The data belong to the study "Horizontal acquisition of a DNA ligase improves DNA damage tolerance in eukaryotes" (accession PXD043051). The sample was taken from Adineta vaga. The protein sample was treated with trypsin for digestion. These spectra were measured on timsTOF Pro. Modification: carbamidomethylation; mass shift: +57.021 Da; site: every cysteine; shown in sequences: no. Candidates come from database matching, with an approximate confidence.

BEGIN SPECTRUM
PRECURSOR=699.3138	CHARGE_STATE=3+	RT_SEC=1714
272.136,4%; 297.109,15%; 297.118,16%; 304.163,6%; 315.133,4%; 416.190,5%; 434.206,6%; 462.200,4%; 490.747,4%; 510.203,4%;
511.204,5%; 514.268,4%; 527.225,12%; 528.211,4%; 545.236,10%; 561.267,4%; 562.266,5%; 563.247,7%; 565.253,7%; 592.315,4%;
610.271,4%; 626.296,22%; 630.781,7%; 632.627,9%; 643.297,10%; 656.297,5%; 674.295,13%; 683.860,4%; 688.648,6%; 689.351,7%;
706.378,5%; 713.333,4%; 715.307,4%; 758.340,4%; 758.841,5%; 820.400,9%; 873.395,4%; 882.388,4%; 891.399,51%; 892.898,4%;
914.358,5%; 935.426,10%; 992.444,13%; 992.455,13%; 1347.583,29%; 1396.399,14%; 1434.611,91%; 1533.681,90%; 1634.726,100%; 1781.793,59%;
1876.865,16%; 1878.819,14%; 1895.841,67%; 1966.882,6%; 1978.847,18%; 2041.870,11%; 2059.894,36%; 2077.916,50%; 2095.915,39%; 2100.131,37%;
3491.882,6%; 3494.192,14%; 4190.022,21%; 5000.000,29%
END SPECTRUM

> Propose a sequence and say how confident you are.
- EANFTVSSMHGDMKQEER (prob. 99%)

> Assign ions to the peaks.
m/z 297.118: b3-H2O+
m/z 304.163: y2+
m/z 315.133: b3+
m/z 434.206: a4+
m/z 462.200: b4+
m/z 545.236: b5-H2O+
m/z 561.267: y4+
m/z 563.247: b5+
m/z 565.253: y9++
m/z 630.781: y10++
m/z 656.297: y17+++
m/z 674.295: y11++
m/z 689.351: y5+
m/z 758.340: y13-H2O++
m/z 758.841: y13-NH3++
m/z 820.400: y6+
m/z 882.388: y15-H2O++
m/z 891.399: y15++
m/z 935.426: y7+
m/z 992.444: y8+
m/z 1347.583: y11+
m/z 1434.611: y12+
m/z 1533.681: y13+
m/z 1634.726: y14+
m/z 1781.793: y15+
m/z 1878.819: y16-NH3+
m/z 1895.841: y16+
m/z 1966.882: y17+
m/z 2095.915: parent+